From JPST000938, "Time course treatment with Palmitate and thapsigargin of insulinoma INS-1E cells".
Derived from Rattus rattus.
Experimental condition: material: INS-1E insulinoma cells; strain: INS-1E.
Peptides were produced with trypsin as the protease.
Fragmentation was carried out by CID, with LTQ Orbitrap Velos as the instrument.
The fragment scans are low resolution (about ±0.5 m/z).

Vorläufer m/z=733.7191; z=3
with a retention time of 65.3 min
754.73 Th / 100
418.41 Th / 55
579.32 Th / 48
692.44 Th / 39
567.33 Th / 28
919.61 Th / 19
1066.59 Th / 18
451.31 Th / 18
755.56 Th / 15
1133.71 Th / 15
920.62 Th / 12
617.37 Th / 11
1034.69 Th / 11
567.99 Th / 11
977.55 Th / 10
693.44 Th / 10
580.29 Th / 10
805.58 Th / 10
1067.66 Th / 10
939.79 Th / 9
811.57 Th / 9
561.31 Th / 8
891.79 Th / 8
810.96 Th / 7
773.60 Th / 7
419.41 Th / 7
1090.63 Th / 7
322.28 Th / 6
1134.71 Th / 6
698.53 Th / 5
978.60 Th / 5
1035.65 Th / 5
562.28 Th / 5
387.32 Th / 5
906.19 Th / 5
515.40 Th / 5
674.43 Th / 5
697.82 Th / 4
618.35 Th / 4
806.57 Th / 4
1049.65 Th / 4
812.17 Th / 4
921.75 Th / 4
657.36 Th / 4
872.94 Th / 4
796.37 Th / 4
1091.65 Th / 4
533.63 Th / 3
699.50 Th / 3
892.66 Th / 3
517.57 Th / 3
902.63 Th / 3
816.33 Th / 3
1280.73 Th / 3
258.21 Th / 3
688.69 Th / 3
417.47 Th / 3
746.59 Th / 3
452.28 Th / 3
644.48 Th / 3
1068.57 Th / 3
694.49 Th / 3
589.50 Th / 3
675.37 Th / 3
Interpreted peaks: y2 (322.28), y3 (451.31), y4 (579.32), y5 (692.44), y6 (805.58), y7 (919.61), y8 (1066.59), b1 (418.41), b2 (515.40), b3 (644.48), b4 (773.60), b6 (1034.69), b7 (1133.71), b7^2+ (567.33), b8 (1280.73), b10^2+ (754.73), b13^2+ (939.79), y4-H2O (561.31), y5-H2O (674.43), y8-NH3 (1049.65), b1 M+1 (419.41), y3 M+1 (452.28), y4 M+1 (580.29), y5 M+1 (693.44), y6 M+1 (806.57), b6 M+1 (1035.65), y8 M+1 (1067.66), b7 M+1 (1134.71)
Candidates, best first:
#1 (+304.21)-IPEEFNVFNLIQEM(+15.99)R (confidence 99%)
Chemical formula: C92[13C]7H155N24[15N]O29S | Calculated monoisotopic mass: 2198.1348 Da | Mass error: +0.3 ppm | Intensity explained: 71% | Backbone bonds with an ion: 12 of 14 | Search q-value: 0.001 | Measured neutral mass: 2198.135 Da